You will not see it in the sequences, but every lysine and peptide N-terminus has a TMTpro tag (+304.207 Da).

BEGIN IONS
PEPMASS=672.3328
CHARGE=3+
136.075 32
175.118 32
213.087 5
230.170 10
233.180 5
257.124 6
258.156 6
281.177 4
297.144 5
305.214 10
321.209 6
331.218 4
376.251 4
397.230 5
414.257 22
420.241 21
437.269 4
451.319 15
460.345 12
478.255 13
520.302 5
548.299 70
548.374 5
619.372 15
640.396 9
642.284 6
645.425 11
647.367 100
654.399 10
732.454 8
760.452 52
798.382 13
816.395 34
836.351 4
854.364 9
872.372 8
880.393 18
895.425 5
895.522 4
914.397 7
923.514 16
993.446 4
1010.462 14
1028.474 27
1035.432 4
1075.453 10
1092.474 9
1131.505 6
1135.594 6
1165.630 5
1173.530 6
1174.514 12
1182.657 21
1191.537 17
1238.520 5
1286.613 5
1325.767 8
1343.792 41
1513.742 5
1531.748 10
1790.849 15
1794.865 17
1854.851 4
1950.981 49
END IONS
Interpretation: DQVIYPDSAEDM(+15.99)RR - confident
Modified residues: oxidation on M12 | Mass error: +0.8 ppm | Explained intensity: 61% | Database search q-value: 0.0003 | Taxon: Mus musculus | Neutral mass: 2013.977 Da
Peak labels:
647.37,b3
548.30,b2
760.45,b4
816.40,y7-CH4SO
175.12,y1
136.08,Y immonium
1028.47,y9-CH4SO
414.26,y3-CH4SO
420.24,b1
880.39,y7
1191.54,y10-CH4SO
923.51,b5
619.37,a3
478.26,y3
798.38,y13^2+
1075.45,y9-NH3
305.21,whole tag
1531.75,y13-CH4SO
1092.47,y9
732.45,a4
1135.59,b7
520.30,a2
1238.52,y10-NH3
213.09,int. PD
297.14,y4^2+
895.52,a5
331.22,y2

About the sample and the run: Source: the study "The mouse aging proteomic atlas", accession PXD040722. The biological material was derived from Mus musculus. Sample conditions: strain: C57BL/6J; genotype: wild type; mixed in run: ages 6, 15, 24 and 30 months. The proteins underwent trypsin digestion. Run on Orbitrap Fusion Lumos.